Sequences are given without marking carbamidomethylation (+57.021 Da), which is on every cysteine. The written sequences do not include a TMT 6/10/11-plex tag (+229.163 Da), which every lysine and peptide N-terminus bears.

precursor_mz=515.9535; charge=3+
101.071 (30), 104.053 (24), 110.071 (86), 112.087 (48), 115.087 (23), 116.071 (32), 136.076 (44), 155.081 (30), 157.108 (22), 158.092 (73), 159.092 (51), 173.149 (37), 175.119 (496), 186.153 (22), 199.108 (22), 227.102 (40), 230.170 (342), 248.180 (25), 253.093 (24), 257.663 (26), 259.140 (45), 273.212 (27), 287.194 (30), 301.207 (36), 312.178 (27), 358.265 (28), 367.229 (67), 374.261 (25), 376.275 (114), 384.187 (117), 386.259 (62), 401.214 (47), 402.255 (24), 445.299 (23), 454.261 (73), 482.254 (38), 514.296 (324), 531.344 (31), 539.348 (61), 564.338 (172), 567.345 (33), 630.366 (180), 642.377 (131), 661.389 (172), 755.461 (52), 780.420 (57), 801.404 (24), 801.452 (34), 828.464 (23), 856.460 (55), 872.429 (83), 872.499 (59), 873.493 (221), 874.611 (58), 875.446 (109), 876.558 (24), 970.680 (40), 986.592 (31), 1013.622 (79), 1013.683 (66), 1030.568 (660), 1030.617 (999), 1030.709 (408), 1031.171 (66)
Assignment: HSLSGSSPGMK
Estimated probability: 0.90
Precursor mass error: +0.0 ppm
Bond coverage: 6 of 10
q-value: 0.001
Observed mass: 1544.839 Da
Residues the ladder does not order: S4-S7, G9-M10
Peak assignments: 104.053 imm M; 110.071 imm H; 230.170 cleaved tag; 358.265 y1-H2O; 367.229 b1; 376.275 y1; 454.261 b2; 539.348 a3; 564.338 y3; 567.345 b3; 661.389 y4; 780.420 b6-H2O; 875.446 y7-NH3

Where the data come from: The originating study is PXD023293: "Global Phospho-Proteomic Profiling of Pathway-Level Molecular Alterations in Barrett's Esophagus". The sample was sourced from Homo sapiens. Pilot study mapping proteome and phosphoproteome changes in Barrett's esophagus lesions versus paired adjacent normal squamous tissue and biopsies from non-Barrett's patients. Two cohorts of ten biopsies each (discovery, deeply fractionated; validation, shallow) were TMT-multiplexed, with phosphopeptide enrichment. Sample details: material: esophageal biopsy; multiplexed: Barrett's esophagus, paired adjacent normal and non-Barrett's control biopsies. Enzyme: trypsin. The instrument in this experiment was Q Exactive HF-X. These are deconvoluted peaks, so an ion of higher charge, the precursor included, can appear at its 1+ m/z.